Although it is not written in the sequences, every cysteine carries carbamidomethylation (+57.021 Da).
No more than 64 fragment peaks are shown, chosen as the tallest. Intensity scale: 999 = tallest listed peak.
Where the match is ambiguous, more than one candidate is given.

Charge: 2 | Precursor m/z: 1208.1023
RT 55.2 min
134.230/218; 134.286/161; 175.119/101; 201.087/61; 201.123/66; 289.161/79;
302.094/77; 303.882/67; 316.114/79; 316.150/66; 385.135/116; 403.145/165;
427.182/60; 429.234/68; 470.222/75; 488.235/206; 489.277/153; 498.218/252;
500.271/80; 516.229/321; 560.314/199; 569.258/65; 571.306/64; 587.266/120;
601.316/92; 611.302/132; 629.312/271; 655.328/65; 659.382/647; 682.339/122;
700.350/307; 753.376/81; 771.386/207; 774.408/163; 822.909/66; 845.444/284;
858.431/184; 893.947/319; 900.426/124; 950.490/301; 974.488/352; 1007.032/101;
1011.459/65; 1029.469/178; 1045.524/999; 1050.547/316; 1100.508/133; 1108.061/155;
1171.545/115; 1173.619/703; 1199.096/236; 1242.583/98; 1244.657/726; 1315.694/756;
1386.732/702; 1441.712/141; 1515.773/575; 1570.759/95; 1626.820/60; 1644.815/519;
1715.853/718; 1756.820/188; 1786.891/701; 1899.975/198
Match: AEDSLLAAEEAAAKAEADVASLNR
Probability: 0.99
PTMs: none | Backbone bonds with an ion: 21 of 23 | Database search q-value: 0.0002 | Species: Homo sapiens | Residues the ladder does not order: A1-E2, S21-L22
Peak assignments:
175.119	y1
289.161	y2
489.277	y4
560.314	y5
659.382	y6
774.408	y7
845.444	y8
974.488	y9
1045.524	y10
1173.619	y11
1244.657	y12
1315.694	y13
1386.732	y14
1515.773	y15
1644.815	y16
822.909	y16 2+
1715.853	y17
858.431	y17 2+
1786.891	y18
893.947	y18 2+
1899.975	y19
950.490	y19 2+
1007.032	y20 2+
1050.547	y21 2+
1108.061	y22 2+
201.087	b2
316.114	b3
403.145	b4
516.229	b5
629.312	b6
700.350	b7
771.386	b8
900.426	b9
1029.469	b10
1100.508	b11
1171.545	b12
1242.583	b13
1441.712	b15
1570.759	b16
1756.820	b18
385.135	b4-H2O
498.218	b5-H2O
611.302	b6-H2O
682.339	b7-H2O
753.376	b8-H2O
1011.459	b10-H2O
488.235	a5
601.316	a6
1199.096	precursor-H2O 2+
201.123	internal SL
316.150	internal DSL
429.234	internal DSLL

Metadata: Sample: Homo sapiens. Conditions of this sample: material: right atrium biopsy; clinical group: mitral valve regurgitation; fraction: 1. Proteins were digested with trypsin. Instrument = Q Exactive; fragmentation = HCD.